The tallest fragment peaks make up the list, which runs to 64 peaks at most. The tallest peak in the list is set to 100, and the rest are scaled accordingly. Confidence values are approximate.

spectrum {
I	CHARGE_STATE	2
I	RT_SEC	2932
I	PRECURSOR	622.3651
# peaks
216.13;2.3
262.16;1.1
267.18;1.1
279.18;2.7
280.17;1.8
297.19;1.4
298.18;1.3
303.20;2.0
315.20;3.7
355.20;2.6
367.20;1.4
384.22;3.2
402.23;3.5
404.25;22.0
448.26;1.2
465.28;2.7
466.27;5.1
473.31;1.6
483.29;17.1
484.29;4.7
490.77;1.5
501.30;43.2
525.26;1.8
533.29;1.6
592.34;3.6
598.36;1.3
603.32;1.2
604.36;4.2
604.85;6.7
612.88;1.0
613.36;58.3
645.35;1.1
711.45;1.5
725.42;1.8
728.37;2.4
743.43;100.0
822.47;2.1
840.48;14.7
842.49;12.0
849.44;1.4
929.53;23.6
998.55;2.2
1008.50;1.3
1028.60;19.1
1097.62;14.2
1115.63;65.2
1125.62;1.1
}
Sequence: KSVSVPLQ(+0.98)TGVK
ID confidence: 0.99
Close rivals: none found
Mods: deamidation on Q8 | Monoisotopic mass: 1242.7184 Da | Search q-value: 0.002 | Neutral mass: 1242.716 Da
Interpreted peaks: [(303.20, "y3+"), (404.25, "y4+"), (533.29, "y5+"), (743.43, "y7+"), (842.49, "y8+"), (929.53, "y9+"), (1028.60, "y10+"), (1115.63, "y11+"), (216.13, "b2+"), (315.20, "b3+"), (402.23, "b4+"), (501.30, "b5+"), (598.36, "b6+"), (840.48, "b8+"), (998.55, "b10+"), (1097.62, "b11+"), (725.42, "y7-H2O+"), (297.19, "b3-H2O+"), (298.18, "b3-NH3+"), (384.22, "b4-H2O+"), (483.29, "b5-H2O+"), (822.47, "b8-H2O+"), (490.77, "b10-H2O++"), (473.31, "a5+"), (613.36, "p-H2O++")]

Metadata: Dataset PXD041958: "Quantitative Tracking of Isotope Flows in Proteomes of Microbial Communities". Conditions of this sample: organism: acid mine drainage microbial community; material: biofilm; time: time point 0; setting: laboratory bioreactor, 40 °C, aerobic. Proteolysis was carried out with trypsin. For these measurements the instrument was LTQ Orbitrap Velos and fragmentation was done by CID.